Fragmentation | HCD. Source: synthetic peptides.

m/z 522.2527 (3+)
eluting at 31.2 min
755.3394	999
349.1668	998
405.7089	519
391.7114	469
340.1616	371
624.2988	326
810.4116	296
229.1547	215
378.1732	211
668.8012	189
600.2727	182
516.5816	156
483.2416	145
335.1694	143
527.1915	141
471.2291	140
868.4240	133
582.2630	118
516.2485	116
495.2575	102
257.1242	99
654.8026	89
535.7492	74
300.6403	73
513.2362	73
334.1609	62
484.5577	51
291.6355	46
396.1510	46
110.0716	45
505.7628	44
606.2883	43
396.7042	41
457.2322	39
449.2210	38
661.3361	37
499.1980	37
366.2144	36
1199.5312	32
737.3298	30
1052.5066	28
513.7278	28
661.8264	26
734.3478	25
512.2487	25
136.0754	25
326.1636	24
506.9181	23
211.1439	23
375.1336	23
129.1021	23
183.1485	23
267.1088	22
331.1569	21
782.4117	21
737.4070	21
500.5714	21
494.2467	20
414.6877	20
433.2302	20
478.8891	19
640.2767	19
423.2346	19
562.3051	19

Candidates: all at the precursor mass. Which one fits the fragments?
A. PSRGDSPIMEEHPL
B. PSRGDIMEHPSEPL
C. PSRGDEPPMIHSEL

Pick A, PSRGDSPIMEEHPL.

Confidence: firm, 99%
Interpreted peaks: 229.15 (y2), 366.21 (y3), 495.26 (y4), 624.30 (y5), 755.34 (y6), 378.17 (y6²⁺), 868.42 (y7), 483.24 (y8²⁺), 1052.51 (y9), 734.35 (y13²⁺), 513.24 (b5), 257.12 (b5²⁺), 600.27 (b6), 300.64 (b6²⁺), 349.17 (b7²⁺), 810.41 (b8), 405.71 (b8²⁺), 471.23 (b9²⁺), 535.75 (b10²⁺), 1199.53 (b11), 668.80 (b12²⁺), 211.14 (y2-H2O), 606.29 (y5-H2O), 737.33 (y6-H2O), 582.26 (b6-H2O), 291.64 (b6-H2O²⁺), 340.16 (b7-H2O²⁺), 396.70 (b8-H2O²⁺), 782.41 (a8), 516.25 (precursor-H2O³⁺), 516.58 (precursor-NH3³⁺), 267.11 (internal EH), 396.15 (internal EEH), 527.19 (internal MEEH), 110.07 (imm(H))